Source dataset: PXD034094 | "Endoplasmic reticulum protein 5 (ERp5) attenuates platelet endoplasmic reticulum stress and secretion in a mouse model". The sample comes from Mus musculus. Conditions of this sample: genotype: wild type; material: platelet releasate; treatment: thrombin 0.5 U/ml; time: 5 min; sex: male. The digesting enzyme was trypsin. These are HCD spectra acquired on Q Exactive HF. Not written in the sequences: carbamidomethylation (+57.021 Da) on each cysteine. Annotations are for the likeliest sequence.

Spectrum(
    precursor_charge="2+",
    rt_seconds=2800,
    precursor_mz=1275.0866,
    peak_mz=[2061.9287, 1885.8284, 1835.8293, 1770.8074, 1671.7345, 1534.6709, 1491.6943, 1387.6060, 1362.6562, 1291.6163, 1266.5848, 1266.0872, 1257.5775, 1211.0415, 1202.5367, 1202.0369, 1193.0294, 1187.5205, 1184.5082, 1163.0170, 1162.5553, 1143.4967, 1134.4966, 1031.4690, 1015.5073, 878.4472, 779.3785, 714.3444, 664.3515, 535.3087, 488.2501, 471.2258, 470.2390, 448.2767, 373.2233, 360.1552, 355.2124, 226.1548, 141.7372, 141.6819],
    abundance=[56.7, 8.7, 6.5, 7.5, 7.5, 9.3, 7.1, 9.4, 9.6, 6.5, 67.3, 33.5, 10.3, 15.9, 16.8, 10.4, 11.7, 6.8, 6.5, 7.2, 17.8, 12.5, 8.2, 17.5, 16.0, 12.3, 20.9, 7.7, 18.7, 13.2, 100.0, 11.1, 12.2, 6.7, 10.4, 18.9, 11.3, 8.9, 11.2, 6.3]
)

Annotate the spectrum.
b4: 488.2501
precursor-NH3 2+: 1266.5848
y18: 2061.9287
precursor-H2O 2+: 1266.0872
y7: 779.3785
internal-PFD: 360.1552
y6: 664.3515
y18 2+: 1031.4690
y21-NH3 2+: 1202.5367
y9: 1015.5073
y21 2+: 1211.0415
y5: 535.3087
b20-H2O 2+: 1143.4967
y8: 878.4472
b4-H2O: 470.2390
b21-H2O 2+: 1193.0294
b3-H2O: 355.2124
b4-NH3: 471.2258
b3: 373.2233
b21 2+: 1202.0369
y12: 1362.6562
b12: 1387.6060
b13: 1534.6709
b2: 226.1548
b16: 1885.8284
b6: 714.3444
b14: 1671.7345
b15: 1770.8074
y13: 1491.6943
b10: 1187.5205
y4: 448.2767
y11: 1291.6163
y16: 1835.8293

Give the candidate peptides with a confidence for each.
KPFDPENTEEAEFHVDESTTVK
Estimated confidence: 0.99